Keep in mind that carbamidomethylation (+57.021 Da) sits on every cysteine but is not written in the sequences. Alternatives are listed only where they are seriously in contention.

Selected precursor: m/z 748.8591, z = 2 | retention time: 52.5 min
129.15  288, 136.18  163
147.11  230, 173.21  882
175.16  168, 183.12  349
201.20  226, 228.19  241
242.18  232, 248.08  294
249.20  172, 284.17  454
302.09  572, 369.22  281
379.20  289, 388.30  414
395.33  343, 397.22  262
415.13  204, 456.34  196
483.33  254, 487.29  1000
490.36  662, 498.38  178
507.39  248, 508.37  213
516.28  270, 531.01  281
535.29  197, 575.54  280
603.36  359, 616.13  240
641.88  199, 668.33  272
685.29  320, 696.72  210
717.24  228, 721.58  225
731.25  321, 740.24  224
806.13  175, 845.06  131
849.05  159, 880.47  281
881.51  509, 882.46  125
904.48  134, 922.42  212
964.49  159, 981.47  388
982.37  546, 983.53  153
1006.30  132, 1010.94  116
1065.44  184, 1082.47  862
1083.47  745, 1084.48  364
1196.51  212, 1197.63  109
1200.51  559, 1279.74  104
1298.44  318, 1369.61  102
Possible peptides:
1. (ac)-TGTLTTNQMCVTK | 85%
PTMs: acetylation on the N-terminus | Molecular formula: C60H105N17O23S2 | Precursor error: +1.7 ppm | Bond coverage: 9 of 12 | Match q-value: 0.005 | Measured neutral mass: 1495.704 Da | Order taken from the database: T1-G2, Q8-M9, C10-V11
Ions assigned:
| m/z | ion |
|---|---|
| 147.11 | y1 |
| 248.08 | y2 |
| 507.39 | y4 |
| 880.47 | y7 |
| 981.47 | y8 |
| 1082.47 | y9 |
| 201.20 | b2 |
| 302.09 | b3 |
| 415.13 | b4 |
| 516.28 | b5 |
| 731.25 | b7 |
| 129.15 | y1-H2O |
| 964.49 | y8-NH3 |
| 1065.44 | y9-NH3 |
| 183.12 | b2-H2O |
| 284.17 | b3-H2O |
| 397.22 | b4-H2O |
| 498.38 | b5-H2O |
| 173.21 | a2 |
| 1083.47 | y9 iso1 |

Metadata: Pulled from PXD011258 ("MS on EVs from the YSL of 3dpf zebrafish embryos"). The sample material stems from Danio rerio. Experimental condition: material: extracellular vesicles. The protease here was trypsin. How were the spectra acquired? On LTQ Orbitrap, using HCD. Fragment m/z values are accurate only to about 0.5.